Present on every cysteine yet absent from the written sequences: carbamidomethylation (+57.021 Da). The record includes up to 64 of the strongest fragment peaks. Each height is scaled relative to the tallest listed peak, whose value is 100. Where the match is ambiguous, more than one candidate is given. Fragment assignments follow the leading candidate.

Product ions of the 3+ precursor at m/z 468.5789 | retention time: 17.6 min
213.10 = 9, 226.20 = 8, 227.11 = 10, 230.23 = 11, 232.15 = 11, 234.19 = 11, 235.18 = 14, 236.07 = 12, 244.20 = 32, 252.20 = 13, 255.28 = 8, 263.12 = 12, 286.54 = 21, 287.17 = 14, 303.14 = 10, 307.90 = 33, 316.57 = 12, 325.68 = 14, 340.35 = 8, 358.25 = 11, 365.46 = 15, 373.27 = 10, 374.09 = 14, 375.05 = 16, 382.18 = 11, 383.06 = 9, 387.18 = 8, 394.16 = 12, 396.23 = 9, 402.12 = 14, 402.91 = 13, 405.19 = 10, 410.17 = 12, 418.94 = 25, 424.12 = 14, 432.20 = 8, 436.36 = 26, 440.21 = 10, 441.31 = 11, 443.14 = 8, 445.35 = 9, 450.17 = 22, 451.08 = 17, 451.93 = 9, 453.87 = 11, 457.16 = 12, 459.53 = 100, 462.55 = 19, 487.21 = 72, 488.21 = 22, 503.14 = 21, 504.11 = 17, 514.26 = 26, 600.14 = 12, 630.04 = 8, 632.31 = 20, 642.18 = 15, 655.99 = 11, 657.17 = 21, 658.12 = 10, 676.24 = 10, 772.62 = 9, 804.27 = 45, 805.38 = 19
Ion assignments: 244.20 = b4²⁺ or b2, 303.14 = y2, 374.09 = y6²⁺, 402.12 = y3, 459.53 = y8²⁺, 487.21 = b4, 488.21 = b4 isotope, 503.14 = y4, 600.14 = b5, 632.31 = y5, 657.17 = b6, 658.12 = b6 isotope, 804.27 = y7, 805.38 = y7 isotope
Possible sequences:
1. SRNEIGDETVRK, probability 99%
Modified residues: none | Mass error: -1.1 ppm | Bonds covered: 7 of 11 | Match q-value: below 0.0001 | Protein match: Rqc2 homolog RqcH (rqcH, O34693) | Residues: 106-117 | Species: Bacillus subtilis

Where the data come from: The biological material was derived from Bacillus subtilis subsp. subtilis NCIB 3610 = ATCC 6051 = DSM 10. Conditions of this sample: strain: NCIB 3610; material: pellicle biofilm cells; time: 28 h. Proteins were subjected to digestion with trypsin. Fragmentation = HCD. Fragment tolerance: 0.5 m/z.